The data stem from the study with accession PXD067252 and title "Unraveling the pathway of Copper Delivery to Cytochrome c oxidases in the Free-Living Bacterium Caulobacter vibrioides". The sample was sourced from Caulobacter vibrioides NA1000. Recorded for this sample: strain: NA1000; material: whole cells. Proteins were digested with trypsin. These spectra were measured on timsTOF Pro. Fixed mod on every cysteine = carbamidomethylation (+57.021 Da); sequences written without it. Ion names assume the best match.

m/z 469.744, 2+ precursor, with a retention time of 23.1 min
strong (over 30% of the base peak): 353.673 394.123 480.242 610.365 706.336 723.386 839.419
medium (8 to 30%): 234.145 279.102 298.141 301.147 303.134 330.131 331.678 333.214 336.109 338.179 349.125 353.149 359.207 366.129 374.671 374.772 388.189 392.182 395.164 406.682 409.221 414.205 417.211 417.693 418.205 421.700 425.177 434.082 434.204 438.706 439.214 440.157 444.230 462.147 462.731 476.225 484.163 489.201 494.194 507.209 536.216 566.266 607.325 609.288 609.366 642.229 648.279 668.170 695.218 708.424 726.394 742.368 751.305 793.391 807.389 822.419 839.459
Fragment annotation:
y2 +SK	234.15
y3 +V	333.21
y5 +YI	609.37
y7 +DD	839.42
b3 +VDD	330.13
Matches: {"VDDYIVSK": "about even"}
Precursor neutral mass: 937.473 Da